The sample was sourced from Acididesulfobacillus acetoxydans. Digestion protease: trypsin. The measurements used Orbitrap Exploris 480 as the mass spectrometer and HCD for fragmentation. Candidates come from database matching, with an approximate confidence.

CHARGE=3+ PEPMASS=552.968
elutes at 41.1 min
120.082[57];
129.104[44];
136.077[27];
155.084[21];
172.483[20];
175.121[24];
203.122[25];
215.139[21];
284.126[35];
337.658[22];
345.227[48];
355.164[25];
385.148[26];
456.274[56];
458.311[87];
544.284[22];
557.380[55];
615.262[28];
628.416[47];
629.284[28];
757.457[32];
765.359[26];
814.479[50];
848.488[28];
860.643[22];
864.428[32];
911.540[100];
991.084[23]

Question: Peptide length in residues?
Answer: Residues: 15.

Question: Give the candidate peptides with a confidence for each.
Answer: MVDWTIPGEAVILGR (confidence 99%)

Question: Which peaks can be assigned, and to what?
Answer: 155.084 -> internal-PG; 175.121 -> y1; 203.122 -> a2; 215.139 -> internal-TI; 284.126 -> internal-PGE; 345.227 -> y3; 355.164 -> internal-PGEA; 456.274 -> y9 2+; 458.311 -> y4; 557.380 -> y5; 615.262 -> b5-H2O; 628.416 -> y6; 757.457 -> y7; 814.479 -> y8; 911.540 -> y9

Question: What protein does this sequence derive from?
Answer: CO-methylating acetyl-CoA synthase (DEACI_1304, A0A8S0WGF2), residues 145 to 159.

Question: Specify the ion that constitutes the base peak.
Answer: At m/z 911.540 the ion is y9, which denotes the last 9 residues (PGEAVILGR), charge 1+.